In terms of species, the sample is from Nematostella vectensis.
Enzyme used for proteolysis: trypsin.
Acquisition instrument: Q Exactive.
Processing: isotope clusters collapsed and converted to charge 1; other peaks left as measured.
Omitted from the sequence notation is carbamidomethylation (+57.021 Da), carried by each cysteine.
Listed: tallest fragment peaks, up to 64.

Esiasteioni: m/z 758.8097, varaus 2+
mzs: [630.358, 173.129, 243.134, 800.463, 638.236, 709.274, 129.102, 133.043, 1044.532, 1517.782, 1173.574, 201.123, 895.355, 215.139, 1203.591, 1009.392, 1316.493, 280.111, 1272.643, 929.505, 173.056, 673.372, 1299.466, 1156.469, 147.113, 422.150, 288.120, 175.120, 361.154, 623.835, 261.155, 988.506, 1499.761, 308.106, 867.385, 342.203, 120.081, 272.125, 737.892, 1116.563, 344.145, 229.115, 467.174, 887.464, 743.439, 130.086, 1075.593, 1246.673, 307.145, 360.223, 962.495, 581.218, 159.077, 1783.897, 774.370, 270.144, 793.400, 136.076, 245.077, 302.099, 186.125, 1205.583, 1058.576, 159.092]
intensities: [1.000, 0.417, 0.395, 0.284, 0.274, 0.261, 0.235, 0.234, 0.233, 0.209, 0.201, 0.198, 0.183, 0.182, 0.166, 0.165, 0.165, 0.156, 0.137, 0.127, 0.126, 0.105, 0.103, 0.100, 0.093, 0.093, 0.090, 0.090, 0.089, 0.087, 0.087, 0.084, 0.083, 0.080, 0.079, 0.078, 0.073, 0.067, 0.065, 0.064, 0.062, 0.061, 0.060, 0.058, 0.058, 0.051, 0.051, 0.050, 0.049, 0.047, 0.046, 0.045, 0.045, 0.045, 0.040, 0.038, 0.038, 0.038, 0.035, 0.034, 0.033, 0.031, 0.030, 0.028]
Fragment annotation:
y1 147.11
y2 307.15
y3 467.17
y4 581.22
y5 638.24
y6 709.27
y7 895.36
y8 1009.39
y9 1156.47
y10 1316.49
b2 201.12
b3 361.15
y1-18 129.10
y1-17 130.09
y10-17 1299.47
a2 173.13
int. CFN 422.15
immonium F 120.08
immonium C(cam) 133.04
immonium W 159.09
Best hit: TVCFNWAGNCCK (confidence 99%)
Mods: only the fixed ones | Chemical formula: C63H93N19O19S3 | Theoretical neutral mass: 1515.6057 Da | Mass error: -0.6 ppm | Bonds covered: 10 of 11 | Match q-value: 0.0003